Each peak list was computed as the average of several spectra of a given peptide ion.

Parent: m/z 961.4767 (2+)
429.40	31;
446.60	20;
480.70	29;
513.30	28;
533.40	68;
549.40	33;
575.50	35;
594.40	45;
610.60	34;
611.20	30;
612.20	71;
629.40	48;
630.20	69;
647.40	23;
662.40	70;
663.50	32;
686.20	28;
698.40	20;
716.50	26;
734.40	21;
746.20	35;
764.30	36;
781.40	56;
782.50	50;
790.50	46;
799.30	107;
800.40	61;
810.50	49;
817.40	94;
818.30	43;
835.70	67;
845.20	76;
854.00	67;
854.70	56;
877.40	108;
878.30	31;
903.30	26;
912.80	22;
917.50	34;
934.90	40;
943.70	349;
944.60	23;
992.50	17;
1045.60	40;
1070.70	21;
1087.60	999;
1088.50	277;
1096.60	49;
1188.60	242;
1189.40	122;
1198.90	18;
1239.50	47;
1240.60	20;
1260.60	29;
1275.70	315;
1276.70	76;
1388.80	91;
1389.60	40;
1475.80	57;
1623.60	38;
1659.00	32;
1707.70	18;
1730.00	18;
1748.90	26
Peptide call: TNSGSSLSTPLSQESSLAR [99%]
Mods: none | Molecular formula: C77H132N24O33 | Theoretical neutral mass: 1920.9389 Da | Backbone bonds with an ion: 11 of 18 | Residues the ladder does not order: T1-N2, G4-S5, P10-L11, S15-R19
Assignments: y5 = 533.40, y6 = 662.40, y7 = 790.50, y8 = 877.40, y10 = 1087.60, y11 = 1188.60, y12 = 1275.70, y13 = 1388.80, y14 = 1475.80, y16++ = 810.50, y17++ = 854.00, b7 = 647.40, b8 = 734.40, b11 = 1045.60, b13 = 1260.60, b8-H2O = 716.50, b9-H2O = 817.40, b18-H2O = 1730.00, y6 iso1 = 663.50, y8 iso1 = 878.30, y10 iso1 = 1088.50, y11 iso1 = 1189.40, y12 iso1 = 1276.70

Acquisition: Derived from Schizosaccharomyces pombe. Fragmentation = CID. Fragment tolerance: 0.5 m/z.